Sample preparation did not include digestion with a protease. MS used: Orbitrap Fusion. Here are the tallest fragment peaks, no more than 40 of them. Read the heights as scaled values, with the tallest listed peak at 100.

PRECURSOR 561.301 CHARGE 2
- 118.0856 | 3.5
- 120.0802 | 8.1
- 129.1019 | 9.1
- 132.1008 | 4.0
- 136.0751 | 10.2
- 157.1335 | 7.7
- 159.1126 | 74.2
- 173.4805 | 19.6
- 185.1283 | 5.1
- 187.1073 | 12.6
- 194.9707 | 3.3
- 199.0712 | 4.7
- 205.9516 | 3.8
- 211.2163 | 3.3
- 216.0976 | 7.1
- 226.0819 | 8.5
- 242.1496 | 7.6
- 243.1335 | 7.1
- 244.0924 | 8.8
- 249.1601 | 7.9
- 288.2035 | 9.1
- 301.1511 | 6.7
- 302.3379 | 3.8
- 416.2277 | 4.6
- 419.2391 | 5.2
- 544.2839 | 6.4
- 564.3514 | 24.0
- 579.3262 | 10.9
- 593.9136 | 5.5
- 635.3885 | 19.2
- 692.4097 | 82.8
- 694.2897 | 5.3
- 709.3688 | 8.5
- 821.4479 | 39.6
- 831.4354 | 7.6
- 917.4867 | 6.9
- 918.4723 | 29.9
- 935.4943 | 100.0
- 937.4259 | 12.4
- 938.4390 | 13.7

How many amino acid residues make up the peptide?
The peptide has 10 residues.

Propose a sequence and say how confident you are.
SVNEGAYIRL
Confidence: very high

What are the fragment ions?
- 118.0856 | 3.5 [none]
- 120.0802 | 8.1 [none]
- 129.1019 | 9.1 [none]
- 132.1008 | 4.0 [y1]
- 136.0751 | 10.2 [immonium Y]
- 157.1335 | 7.7 [none]
- 159.1126 | 74.2 [a2]
- 173.4805 | 19.6 [none]
- 185.1283 | 5.1 [none]
- 187.1073 | 12.6 [b2]
- 194.9707 | 3.3 [none]
- 199.0712 | 4.7 [none]
- 205.9516 | 3.8 [none]
- 211.2163 | 3.3 [none]
- 216.0976 | 7.1 [internal NE-CO]
- 226.0819 | 8.5 [internal NE-H2O]
- 242.1496 | 7.6 [none]
- 243.1335 | 7.1 [none]
- 244.0924 | 8.8 [internal NE]
- 249.1601 | 7.9 [none]
- 288.2035 | 9.1 [y2]
- 301.1511 | 6.7 [b3]
- 302.3379 | 3.8 [none]
- 416.2277 | 4.6 [none]
- 419.2391 | 5.2 [none]
- 544.2839 | 6.4 [none]
- 564.3514 | 24.0 [y4]
- 579.3262 | 10.9 [none]
- 593.9136 | 5.5 [none]
- 635.3885 | 19.2 [y5]
- 692.4097 | 82.8 [y6]
- 694.2897 | 5.3 [none]
- 709.3688 | 8.5 [none]
- 821.4479 | 39.6 [y7]
- 831.4354 | 7.6 [none]
- 917.4867 | 6.9 [y8-H2O]
- 918.4723 | 29.9 [y8-NH3]
- 935.4943 | 100.0 [y8]
- 937.4259 | 12.4 [none]
- 938.4390 | 13.7 [none]